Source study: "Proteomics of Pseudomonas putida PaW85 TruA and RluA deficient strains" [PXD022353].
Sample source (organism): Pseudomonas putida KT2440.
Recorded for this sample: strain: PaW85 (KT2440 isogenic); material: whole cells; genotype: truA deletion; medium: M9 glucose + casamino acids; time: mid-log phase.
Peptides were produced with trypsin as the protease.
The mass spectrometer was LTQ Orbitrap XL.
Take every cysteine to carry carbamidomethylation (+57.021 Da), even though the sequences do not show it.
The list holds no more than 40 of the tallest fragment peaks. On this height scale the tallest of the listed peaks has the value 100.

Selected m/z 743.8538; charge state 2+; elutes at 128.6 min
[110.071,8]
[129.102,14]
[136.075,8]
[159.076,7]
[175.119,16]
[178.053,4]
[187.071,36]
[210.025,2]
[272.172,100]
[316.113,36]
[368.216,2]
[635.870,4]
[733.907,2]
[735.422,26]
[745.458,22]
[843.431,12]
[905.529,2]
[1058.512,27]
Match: GEEISQDLLDDPR (0.99)
Modifications: none
Calculated mass: 1485.6947 Da
Matched intensity: 68%
From protein: Ornithine carbamoyltransferase (argF, Q88NX4)
Residues: 265-277
Protein's organism: Pseudomonas putida
Measured neutral mass: 1485.693 Da
Order not shown by the fragments: G1-E2, S5-D11
Identified fragments:
175.119	y1
272.172	y2
1058.512	y9
187.071	b2
316.113	b3
159.076	a2